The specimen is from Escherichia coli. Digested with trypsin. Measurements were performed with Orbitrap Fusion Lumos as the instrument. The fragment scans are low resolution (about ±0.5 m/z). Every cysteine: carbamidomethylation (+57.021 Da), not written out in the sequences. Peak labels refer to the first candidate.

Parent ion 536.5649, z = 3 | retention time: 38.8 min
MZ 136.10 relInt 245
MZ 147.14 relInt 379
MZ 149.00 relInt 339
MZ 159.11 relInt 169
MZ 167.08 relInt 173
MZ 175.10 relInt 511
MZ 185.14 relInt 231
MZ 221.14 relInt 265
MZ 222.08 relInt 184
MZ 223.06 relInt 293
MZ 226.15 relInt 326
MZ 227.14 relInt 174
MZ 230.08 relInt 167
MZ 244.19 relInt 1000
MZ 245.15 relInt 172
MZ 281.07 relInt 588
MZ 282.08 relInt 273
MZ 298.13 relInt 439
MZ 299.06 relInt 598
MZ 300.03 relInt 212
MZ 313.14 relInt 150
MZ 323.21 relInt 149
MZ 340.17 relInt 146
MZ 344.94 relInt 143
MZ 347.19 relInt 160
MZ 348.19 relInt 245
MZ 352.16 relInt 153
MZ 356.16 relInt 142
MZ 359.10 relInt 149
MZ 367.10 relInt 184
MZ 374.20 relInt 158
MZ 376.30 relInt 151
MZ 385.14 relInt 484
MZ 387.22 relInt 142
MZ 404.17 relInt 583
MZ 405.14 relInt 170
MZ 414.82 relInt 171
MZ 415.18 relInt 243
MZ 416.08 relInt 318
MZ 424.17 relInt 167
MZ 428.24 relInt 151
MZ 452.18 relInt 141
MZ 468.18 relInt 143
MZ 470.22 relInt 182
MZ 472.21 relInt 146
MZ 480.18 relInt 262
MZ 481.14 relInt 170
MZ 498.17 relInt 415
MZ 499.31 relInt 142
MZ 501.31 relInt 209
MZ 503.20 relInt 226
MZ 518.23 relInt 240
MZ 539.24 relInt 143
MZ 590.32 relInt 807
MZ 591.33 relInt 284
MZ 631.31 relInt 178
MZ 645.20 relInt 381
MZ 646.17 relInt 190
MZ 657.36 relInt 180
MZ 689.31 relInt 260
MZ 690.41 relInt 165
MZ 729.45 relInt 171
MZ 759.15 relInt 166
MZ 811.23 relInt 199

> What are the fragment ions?
147.14 [y1], 244.19 [y2], 404.17 [y3], 503.20 [y4], 590.32 [y5], 689.31 [y6], 298.13 [b2], 385.14 [b3], 498.17 [b4], 645.20 [b5], 323.21 [b5^2], 226.15 [y2-H2O], 387.22 [y3-NH3], 367.10 [b3-H2O], 480.18 [b4-H2O], 470.22 [a4], 405.14 [y3 iso1], 499.31 [b4 iso1], 591.33 [y5 iso1], 646.17 [b5 iso1]

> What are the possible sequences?
1) CHSIM[Oxidation]NCVSVCPK	very high

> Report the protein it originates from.
Succinate dehydrogenase iron-sulfur subunit (sdhB, P07014), residues 206 to 218.

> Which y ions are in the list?
y1, y2, y3, y4, y5 and y6.